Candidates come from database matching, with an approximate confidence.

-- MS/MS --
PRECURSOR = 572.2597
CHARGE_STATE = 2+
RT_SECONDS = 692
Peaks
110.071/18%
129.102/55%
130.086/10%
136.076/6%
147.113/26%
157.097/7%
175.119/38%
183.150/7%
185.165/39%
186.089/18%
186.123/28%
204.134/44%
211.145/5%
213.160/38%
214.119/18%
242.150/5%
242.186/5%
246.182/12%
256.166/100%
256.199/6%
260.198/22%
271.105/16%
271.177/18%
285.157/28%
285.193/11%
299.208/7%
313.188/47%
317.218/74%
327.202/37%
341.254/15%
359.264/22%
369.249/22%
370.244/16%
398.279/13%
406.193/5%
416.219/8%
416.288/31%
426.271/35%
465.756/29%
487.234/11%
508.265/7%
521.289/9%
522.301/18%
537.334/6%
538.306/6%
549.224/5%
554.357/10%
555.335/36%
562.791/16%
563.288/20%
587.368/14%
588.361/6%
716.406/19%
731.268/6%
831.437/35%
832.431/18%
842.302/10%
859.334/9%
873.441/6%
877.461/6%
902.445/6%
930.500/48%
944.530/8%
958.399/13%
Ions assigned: 271.105 y2 +HD, 731.268 y6, 859.334 y7 +Q, 958.399 y8 +V, 186.123 b2 +GK, 285.193 b3 +V, 842.302 y7-NH3, 110.071 imm(H)
Proposed peptide: GKVQDDVMHD
Confidence in the match: low, 50%

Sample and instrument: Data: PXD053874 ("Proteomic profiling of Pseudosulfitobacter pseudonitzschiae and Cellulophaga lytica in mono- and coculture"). Species listed for the study: Cellulophaga lytica and Pseudosulfitobacter pseudonitzschiae. Experimental condition: material: cells from agar colonies; medium: RMAR agar (1.2% agar). Peptides were generated by digestion with trypsin. The instrument in this experiment was Orbitrap Exploris 480; ions were fragmented by HCD.